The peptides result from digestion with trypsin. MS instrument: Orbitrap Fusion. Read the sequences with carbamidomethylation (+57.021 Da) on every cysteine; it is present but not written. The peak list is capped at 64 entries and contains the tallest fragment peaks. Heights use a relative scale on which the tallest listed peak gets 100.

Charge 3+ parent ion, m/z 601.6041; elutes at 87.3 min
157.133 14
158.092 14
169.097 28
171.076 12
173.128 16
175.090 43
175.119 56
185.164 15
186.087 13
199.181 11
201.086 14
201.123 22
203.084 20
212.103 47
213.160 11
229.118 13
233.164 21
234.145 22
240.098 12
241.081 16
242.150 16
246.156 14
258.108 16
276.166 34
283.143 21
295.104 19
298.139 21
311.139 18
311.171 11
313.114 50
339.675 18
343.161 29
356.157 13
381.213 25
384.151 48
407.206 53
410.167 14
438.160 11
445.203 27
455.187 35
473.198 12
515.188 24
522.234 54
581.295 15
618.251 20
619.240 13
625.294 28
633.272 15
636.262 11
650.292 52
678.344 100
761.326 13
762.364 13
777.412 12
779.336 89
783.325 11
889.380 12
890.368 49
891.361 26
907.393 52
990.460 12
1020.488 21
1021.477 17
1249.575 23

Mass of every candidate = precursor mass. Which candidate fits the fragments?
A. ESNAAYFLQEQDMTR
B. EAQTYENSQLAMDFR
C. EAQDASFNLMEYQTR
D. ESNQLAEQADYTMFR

The peptide is ESNAAYFLQEQDMTR (A). Matched b and y ions: 10 for A, 2 for B, 3 for C and 1 for D.

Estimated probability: 99%
Interpreted peaks:
175.12  y1
276.17  y2
407.21  y3
522.23  y4
650.29  y5
779.34  y6
907.39  y7
473.20  b5
636.26  b6
783.33  b7
158.09  y1-NH3
761.33  y6-H2O
889.38  y7-H2O
890.37  y7-NH3
313.11  b3-H2O
384.15  b4-H2O
455.19  b5-H2O
618.25  b6-H2O
619.24  b6-NH3
445.20  a5
186.09  internal NA
240.10  internal QE-H2O
242.15  internal LQ
258.11  internal QE
283.14  internal YF-CO
311.14  internal YF